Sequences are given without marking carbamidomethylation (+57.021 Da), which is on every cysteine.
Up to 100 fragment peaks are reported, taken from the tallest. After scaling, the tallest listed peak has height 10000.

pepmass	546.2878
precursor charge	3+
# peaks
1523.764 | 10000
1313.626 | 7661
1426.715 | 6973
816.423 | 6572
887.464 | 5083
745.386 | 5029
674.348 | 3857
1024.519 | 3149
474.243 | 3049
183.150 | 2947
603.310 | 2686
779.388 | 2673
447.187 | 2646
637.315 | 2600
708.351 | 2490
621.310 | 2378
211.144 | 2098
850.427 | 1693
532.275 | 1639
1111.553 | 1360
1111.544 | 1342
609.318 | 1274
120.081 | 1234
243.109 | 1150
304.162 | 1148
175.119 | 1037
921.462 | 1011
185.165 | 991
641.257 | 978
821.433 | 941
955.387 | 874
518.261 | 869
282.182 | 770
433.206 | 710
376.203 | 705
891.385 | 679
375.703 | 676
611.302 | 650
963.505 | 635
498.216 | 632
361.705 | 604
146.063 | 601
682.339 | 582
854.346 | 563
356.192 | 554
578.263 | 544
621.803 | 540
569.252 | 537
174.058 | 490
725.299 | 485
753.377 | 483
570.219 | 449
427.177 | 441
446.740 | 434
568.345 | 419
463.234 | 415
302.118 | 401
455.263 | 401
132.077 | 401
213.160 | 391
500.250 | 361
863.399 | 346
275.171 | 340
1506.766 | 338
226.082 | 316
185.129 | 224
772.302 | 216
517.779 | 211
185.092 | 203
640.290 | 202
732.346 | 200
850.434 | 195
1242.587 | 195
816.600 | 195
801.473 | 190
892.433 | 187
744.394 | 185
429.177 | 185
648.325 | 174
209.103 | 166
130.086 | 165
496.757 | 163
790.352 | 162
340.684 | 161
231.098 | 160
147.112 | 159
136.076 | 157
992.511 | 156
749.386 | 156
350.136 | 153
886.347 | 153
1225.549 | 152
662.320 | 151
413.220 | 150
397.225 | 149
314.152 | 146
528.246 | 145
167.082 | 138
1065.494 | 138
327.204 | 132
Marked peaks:
- 175.119: y1
- 304.162: y2
- 433.206: y3
- 532.275: y4
- 603.310: y5
- 674.348: y6
- 745.386: y7
- 816.423: y8
- 887.464: y9
- 1024.519: y10
- 1111.553: y11
- 1242.587: y12
- 621.803: y12^2
- 1313.626: y13
- 1426.715: y14
- 1523.764: y15
- 211.144: b2
- 375.703: b7^2
- 821.433: b8
- 446.740: b9^2
- 963.505: b10
- 517.779: b11^2
- 753.377: y15-H2O^2
- 183.150: a2
- 185.129: int. LA
- 209.103: int. HA
- 282.182: int. PLA
- 413.220: int. PLAM
- 427.177: int. AMSH
- 637.315: int. PLAMSH
Leading candidate: LPLAMSHAAAAAVEER
Est. probability: 99%
Other contenders: none in contention
Modifications: none; Theoretical neutral mass: 1635.8403 Da; Error: +0.8 ppm; Matched intensity: 63%; Backbone bonds with an ion: 15 of 15; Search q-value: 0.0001; Protein: Kelch-like protein diablo (LOC113493712, A0A7E5VGR5); Location: 464-479; Species: Trichoplusia ni; Neutral mass: 1635.842 Da

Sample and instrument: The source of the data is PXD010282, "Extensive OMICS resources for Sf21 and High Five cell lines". Species in the dataset: Spodoptera frugiperda and Trichoplusia ni. The proteins were cleaved with trypsin. The software merged each recognised isotope cluster into one peak at charge 1.